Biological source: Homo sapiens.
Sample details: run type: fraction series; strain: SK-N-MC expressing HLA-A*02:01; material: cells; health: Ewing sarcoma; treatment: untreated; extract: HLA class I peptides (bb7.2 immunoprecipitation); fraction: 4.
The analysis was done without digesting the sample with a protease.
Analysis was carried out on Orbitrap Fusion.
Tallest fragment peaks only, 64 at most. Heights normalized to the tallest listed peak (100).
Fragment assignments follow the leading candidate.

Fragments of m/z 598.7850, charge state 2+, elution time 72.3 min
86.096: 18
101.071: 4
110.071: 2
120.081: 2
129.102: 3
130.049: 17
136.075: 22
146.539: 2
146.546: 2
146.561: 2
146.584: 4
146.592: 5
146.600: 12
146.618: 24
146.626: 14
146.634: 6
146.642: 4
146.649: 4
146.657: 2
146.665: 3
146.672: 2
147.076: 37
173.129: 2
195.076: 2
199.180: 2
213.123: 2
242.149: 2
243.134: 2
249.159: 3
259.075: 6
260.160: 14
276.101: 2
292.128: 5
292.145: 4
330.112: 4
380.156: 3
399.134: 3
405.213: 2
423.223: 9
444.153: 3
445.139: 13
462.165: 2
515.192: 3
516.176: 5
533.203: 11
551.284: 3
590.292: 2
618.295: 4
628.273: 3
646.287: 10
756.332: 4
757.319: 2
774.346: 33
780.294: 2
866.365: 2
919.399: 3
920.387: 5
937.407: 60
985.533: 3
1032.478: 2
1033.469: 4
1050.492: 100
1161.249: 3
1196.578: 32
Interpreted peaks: immonium L/I 86.096; a1 101.071; y1-NH3 130.049; immonium Y 136.075; y1 147.076; y2-H2O 242.149; y2-NH3 243.134; b2-NH3 259.075; y2 260.160; b2 276.101; QY internal 292.128; b3-NH3 330.112; y3-H2O 405.213; y3 423.223; b4-H2O 444.153; b4-NH3 445.139; b4 462.165; b5-H2O 515.192; b5-NH3 516.176; b5 533.203; y4 551.284; a6 618.295; b6-H2O 628.273; b6 646.287; b7-H2O 756.332; b7-NH3 757.319; b7 774.346; b8-H2O 919.399; b8-NH3 920.387; b8 937.407; b9-H2O 1032.478; b9-NH3 1033.469; b9 1050.492
Assignment: QM[Oxidation]ADALQYLQ (99%)
Mods: oxidation on M2 | Chemical formula: C51H81N13O18S | Precursor mass error: +0.9 ppm | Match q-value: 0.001 | Neutral mass: 1195.555 Da | Order taken from the database: Q1-M2, A3-D4